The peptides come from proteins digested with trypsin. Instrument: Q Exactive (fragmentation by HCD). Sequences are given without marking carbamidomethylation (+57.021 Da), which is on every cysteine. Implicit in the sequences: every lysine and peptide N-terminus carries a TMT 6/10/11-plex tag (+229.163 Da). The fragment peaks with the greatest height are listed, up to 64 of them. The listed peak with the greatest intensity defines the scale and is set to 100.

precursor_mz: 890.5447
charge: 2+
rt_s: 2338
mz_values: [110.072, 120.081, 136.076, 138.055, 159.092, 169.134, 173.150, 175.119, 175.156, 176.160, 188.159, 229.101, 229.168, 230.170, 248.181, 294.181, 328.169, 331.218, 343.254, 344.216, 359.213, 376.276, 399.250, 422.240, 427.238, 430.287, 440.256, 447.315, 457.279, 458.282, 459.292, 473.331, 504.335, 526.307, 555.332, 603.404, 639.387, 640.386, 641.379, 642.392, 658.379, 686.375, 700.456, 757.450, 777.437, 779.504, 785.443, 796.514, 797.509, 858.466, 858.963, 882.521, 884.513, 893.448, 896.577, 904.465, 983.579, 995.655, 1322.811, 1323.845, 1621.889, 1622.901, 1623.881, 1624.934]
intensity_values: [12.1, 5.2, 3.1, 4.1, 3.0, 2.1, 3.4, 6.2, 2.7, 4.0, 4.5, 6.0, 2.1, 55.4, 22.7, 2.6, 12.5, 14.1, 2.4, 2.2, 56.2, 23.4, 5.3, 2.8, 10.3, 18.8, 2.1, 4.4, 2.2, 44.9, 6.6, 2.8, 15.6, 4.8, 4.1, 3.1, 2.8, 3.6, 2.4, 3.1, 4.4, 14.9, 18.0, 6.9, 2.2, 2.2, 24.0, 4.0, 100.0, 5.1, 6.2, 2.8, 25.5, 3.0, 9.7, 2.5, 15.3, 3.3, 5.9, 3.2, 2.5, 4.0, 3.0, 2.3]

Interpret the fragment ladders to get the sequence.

The precursor ion at m/z 890.5447 carries charge 2+, so its neutral mass is 1779.075 Da.

y series, C-terminal end first, starting from the mass of water plus a proton (19.018):
y1 376.276: +357.258 = K(+229.16)
y2 447.315: +71.039 = A
y3 504.335: +57.020 = G
y4 603.404: +99.069 = V
y5 700.456: +97.052 = P
y6 797.509: +97.053 = P
y7 896.577: +99.068 = V
y8 995.655: +99.078 = V
y ion 1322.811: +327.156 = a stretch of undetermined residues
From the last y ion to the whole peptide (MH+): 457.27 = possibly D + L/I, or E + V, or M + P, after taking off the terminal +229.16

The b series is read from the N-terminus and starts from a proton (1.007):
b1 359.213: +358.206 = E with the terminal +229.16
b2 458.282: +99.069 = V
b3 555.332: +97.050 = P
b4 686.375: +131.043 = M
b5 785.443: +99.068 = V
b6 884.513: +99.070 = V
b7 983.579: +99.066 = V

The assignment is EVPMVVVPPVGAK, and calculation gives its mass as 1779.073 Da.

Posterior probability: 99%
Peak annotations: y6 at 797.509; b1 at 359.213; tag ion at 230.170; b2 at 458.282; b6 at 884.513; b5 at 785.443; y1 at 376.276; a2 at 430.287; y5 at 700.456; y3 at 504.335; b7 at 983.579; b4 at 686.375; a1 at 331.218; internal VPM at 328.169; internal VPMV at 427.238; y7 at 896.577; a5 at 757.450; internal PM at 229.101; y11 at 1322.811; internal PMVVV at 526.307; a4 at 658.379; y2 at 447.315; b3 at 555.332; y8 at 995.655; y4 at 603.404; internal PPVGA at 422.240; internal VPP at 294.181